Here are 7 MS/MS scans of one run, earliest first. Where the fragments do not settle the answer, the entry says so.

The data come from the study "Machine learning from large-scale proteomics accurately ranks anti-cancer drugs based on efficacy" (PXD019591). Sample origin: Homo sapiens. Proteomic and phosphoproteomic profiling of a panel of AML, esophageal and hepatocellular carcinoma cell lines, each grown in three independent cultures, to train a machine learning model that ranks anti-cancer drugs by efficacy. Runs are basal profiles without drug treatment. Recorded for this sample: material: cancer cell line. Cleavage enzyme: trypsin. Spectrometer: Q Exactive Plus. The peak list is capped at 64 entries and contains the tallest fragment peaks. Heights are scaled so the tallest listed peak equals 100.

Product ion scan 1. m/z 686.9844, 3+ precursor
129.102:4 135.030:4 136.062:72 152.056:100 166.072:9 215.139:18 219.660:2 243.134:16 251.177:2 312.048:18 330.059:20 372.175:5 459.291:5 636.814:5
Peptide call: IEEVLS(ph)PEGSPSKS(ph)PSKK
Conf.: doubtful
Not ruled out: IEEVLSPEGS(ph)PSKS(ph)PSKK, doubtful; IEEVLS(ph)PEGS(ph)PSKSPSKK, doubtful
These differ only in where the modification sits.
Marked peaks, taking the likeliest candidate:
129.10 → y(1)-H2O
215.14 → a(2)
243.13 → b(2)
372.18 → b(3)
459.29 → y(4)

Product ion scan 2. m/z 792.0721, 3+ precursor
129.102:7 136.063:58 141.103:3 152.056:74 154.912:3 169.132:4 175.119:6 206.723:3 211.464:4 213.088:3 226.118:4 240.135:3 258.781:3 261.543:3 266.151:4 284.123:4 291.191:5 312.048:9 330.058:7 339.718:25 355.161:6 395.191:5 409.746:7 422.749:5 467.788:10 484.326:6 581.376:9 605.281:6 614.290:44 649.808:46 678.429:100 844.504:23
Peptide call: EATAQKPTGSVGSTVTT(ph)PPPLVR
Conf.: doubtful
Not ruled out: EATAQKPTGSVGSTVT(ph)TPPPLVR, doubtful; EATAQKPTGSVGST(ph)VTTPPPLVR, doubtful; EATAQKPTGS(ph)VGSTVTTPPPLVR, doubtful
These differ only in where the modification sits.
Marked peaks, taking the likeliest candidate:
175.12 → y(1)
284.12 → b(3)-H2O
291.19 → y(5)++
339.72 → y(6)++
355.16 → b(4)-H2O
484.33 → y(4)
581.38 → y(5)
649.81 → b(14)-NH3++
678.43 → y(6)

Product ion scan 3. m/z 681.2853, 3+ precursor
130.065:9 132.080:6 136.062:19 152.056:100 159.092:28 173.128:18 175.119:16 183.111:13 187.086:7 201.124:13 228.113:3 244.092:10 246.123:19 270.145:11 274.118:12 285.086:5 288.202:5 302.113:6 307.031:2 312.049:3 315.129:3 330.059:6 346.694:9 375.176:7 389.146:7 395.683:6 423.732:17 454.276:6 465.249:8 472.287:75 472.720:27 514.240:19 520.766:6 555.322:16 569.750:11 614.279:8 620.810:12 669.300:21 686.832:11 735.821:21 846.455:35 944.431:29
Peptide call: LSSWDQAET(ph)PGHT(ph)PSLR
Conf.: fairly confident
Share of listed intensity explained: 64%
Protein's organism: Homo sapiens
Marked peaks:
159.09 → imm(W)
173.13 → a(2)
175.12 → y(1)
183.11 → b(2)-H2O
201.12 → b(2)
244.09 → internal DQ
246.12 → internal SW-CO
270.15 → b(3)-H2O
274.12 → internal SW
288.20 → y(2)
302.11 → internal WD
315.13 → internal DQA
346.69 → y(6)-H3PO4++
389.15 → internal SWD
395.68 → y(6)++
423.73 → y(8)-H3PO4++
454.28 → y(4)-H2O
472.29 → y(4)
472.72 → y(8)++
514.24 → y(9)-H3PO4++
555.32 → y(5)-H3PO4
614.28 → y(11)-H3PO4++
735.82 → y(13)-H3PO4++
846.46 → y(8)-H3PO4
944.43 → y(8)

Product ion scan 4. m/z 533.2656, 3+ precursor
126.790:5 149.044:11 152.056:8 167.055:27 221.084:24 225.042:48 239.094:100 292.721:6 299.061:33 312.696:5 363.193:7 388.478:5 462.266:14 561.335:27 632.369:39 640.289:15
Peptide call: S(ph)STVTEAPIAVVTSR
Conf.: doubtful
Not ruled out: SS(ph)TVTEAPIAVVTSR, doubtful; SSTVT(ph)EAPIAVVTSR, doubtful; SST(ph)VTEAPIAVVTSR, doubtful
These differ only in where the modification sits.
Protein's organism: Homo sapiens
Marked peaks, taking the likeliest candidate:
363.19 → y(3)
462.27 → y(4)
561.34 → y(5)
632.37 → y(6)

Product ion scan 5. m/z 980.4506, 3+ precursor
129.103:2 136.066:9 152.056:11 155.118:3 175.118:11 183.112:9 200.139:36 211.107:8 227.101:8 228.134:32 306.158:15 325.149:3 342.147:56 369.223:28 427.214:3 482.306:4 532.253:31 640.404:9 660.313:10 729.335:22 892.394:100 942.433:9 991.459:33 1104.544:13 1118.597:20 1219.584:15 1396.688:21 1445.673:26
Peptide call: NLNIINTHAYNQPEDLVYS(ph)QPEMR
Conf.: fairly confident
Share of listed intensity explained: 69%
Protein's organism: Homo sapiens
Marked peaks:
175.12 → y(1)
200.14 → a(2)
211.11 → b(2)-NH3
227.10 → internal PE
228.13 → b(2)
306.16 → y(2)
325.15 → b(3)-NH3
532.25 → y(4)
660.31 → y(5)
729.34 → y(6)-H3PO4
892.39 → y(7)-H3PO4
942.43 → y(23)+++
991.46 → y(8)-H3PO4
1104.54 → y(9)-H3PO4
1396.69 → b(12)
1445.67 → y(12)-H3PO4

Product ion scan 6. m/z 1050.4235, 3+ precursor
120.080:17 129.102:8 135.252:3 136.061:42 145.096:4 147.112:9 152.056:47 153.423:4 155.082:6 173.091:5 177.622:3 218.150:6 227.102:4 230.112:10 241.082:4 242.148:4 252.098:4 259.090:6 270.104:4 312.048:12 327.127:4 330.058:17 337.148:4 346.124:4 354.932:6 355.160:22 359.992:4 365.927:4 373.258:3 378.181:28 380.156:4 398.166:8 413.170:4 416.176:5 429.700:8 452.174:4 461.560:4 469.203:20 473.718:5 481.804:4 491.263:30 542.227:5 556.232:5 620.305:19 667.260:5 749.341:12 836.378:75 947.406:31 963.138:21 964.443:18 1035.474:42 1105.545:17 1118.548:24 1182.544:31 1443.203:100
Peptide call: EGTQASEGYFSQS(ph)QEEEFAQSEELC(cam)AK
Conf.: doubtful
Not ruled out: EGTQASEGYFS(ph)QSQEEEFAQSEELC(cam)AK, doubtful; EGTQAS(ph)EGYFSQSQEEEFAQSEELC(cam)AK, doubtful; EGTQASEGY(ph)FSQSQEEEFAQSEELC(cam)AK, doubtful
These differ only in where the modification sits.
Protein's organism: Homo sapiens
Marked peaks, taking the likeliest candidate:
120.08 → imm(F)
129.10 → y(1)-H2O
147.11 → y(1)
218.15 → y(2)
230.11 → internal TQ
241.08 → internal EE-H2O
259.09 → internal EE
270.10 → b(3)-H2O
346.12 → internal SEE
378.18 → y(3)
398.17 → b(4)-H2O
416.18 → b(4)
469.20 → b(5)-H2O
473.72 → y(8)-H2O++
491.26 → y(4)
556.23 → b(6)-H2O
620.31 → y(5)
749.34 → y(6)
836.38 → y(7)
947.41 → y(8)-NH3
964.44 → y(8)
1035.47 → y(9)
1182.54 → y(10)

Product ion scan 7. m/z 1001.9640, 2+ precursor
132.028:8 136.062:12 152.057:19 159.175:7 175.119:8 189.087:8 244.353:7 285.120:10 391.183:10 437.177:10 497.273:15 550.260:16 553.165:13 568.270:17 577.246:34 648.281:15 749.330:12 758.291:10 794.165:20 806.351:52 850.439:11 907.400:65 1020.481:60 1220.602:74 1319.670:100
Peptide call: STS(ph)QSIVSLLTGTAGEDEK
Conf.: leaning
Not ruled out: STSQS(ph)IVSLLTGTAGEDEK, doubtful; S(ph)TSQSIVSLLTGTAGEDEK, doubtful
These differ only in where the modification sits.
Protein's organism: Homo sapiens
Marked peaks, taking the likeliest candidate:
189.09 → b(2)
391.18 → y(3)
553.17 → b(5)-H2O
577.25 → y(5)
648.28 → y(6)
749.33 → y(7)
806.35 → y(8)
907.40 → y(9)
1020.48 → y(10)
1220.60 → y(12)
1319.67 → y(13)